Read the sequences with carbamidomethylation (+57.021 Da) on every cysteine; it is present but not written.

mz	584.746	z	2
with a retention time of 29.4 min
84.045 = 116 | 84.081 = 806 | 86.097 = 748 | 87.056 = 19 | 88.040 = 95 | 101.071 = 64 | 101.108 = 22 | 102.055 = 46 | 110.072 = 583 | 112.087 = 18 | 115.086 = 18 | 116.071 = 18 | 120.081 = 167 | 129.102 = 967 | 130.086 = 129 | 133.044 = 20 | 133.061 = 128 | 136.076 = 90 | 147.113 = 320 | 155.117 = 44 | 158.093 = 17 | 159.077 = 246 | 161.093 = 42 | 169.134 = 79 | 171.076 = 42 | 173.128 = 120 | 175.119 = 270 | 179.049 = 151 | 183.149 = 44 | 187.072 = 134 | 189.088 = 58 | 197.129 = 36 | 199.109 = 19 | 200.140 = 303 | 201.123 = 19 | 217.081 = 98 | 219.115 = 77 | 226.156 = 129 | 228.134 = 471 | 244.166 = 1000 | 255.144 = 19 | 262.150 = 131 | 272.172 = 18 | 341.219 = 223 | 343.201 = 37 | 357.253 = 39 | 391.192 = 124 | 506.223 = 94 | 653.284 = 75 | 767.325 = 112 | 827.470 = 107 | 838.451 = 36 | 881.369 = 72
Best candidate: DATNNFDESR
Match confidence: 99%
Mods: none
Intensity explained: 20%
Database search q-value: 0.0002
Neutral mass: 1167.477 Da
Fragment ions: 175.119 y1 | 159.077 a2 | 120.081 immonium F | 187.072 b2 | 262.150 y2 | 391.192 y3 | 84.045 immonium E-H2O | 767.325 y6 | 88.040 a1 | 506.223 y4 | 653.284 y5 | 881.369 y7 | 102.055 immonium E | 87.056 immonium N | 112.087 immonium R-NH3 | 158.093 y1-NH3

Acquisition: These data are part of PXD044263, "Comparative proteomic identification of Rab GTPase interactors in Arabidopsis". The sample was taken from Arabidopsis thaliana. The sample: strain: Col-0; material: roots; treatment: naphthyl acetic acid; dose: 5 µM; time: 3 days after treatment (17 days growth); medium: 0.3x Murashige and Skoog, 1% sucrose, liquid; extract: anti-GFP co-immunoprecipitation of crosslinked microsomes. Proteolysis was carried out with trypsin. Instrument: Q Exactive.